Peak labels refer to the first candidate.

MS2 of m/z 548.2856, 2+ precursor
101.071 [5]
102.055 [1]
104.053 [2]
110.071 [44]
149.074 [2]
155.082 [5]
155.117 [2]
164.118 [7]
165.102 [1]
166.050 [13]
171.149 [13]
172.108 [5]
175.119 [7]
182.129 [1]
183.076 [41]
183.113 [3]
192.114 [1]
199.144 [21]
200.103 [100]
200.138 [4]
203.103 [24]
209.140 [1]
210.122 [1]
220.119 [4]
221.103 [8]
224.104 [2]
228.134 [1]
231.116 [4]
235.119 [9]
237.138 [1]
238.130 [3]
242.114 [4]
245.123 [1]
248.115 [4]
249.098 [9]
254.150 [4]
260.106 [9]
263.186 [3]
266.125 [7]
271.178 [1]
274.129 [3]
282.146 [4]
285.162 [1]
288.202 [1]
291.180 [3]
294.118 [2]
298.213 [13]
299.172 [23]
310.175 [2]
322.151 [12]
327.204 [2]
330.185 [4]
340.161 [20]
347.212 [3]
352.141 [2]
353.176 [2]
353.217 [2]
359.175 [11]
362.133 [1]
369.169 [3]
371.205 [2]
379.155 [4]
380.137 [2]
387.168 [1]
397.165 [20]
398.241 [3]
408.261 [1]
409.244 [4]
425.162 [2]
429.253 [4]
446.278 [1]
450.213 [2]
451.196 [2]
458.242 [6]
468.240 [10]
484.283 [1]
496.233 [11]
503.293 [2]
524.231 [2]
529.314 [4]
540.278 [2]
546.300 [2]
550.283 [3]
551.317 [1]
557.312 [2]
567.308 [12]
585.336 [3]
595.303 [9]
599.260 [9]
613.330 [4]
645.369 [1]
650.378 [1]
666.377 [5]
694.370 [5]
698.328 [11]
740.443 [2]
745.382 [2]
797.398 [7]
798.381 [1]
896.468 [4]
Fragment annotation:
y2 203.103
y3 340.161
y5 599.260
y6 698.328
y7 797.398
y8 896.468
b2 200.103
b3 299.172
b4 398.241
y3-18 322.151
y4-18 450.213
y4-17 451.196
b2-17 183.076
b3-17 282.146
a2 172.108
a3 271.178
VV-28 internal 171.149
VV internal 199.144
QV-28 internal 200.138
QV internal 228.134
VM internal 231.116
HP internal 235.119
QH-28 internal 238.130
MQ internal 260.106
QH internal 266.125
VVV internal 298.213
QVV internal 327.204
VVM internal 330.185
VMQ internal 359.175
MQH internal 397.165
VVVM internal 429.253
VVMQ internal 458.242
VMQH internal 496.233
Imm-Q 101.071
Imm-M 104.053
Imm-H 110.071
Matches:
1. AQVVVMQHPS 99%
Calculated monoisotopic mass: 1094.5543 Da; Bond coverage: 6 of 9; Stretches of unproven order: A1-Q2, M6-Q7, P9-S10

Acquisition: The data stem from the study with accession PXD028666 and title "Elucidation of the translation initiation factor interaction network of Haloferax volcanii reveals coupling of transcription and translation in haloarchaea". Species of origin: Haloferax volcanii. Conditions of this sample: material: cytoplasmic extract, nickel affinity eluate; extract: His6-tag co-affinity isolation, tryptic digest. The sample was digested using trypsin. Fragmentation was carried out by HCD, with LTQ Orbitrap Velos as the instrument.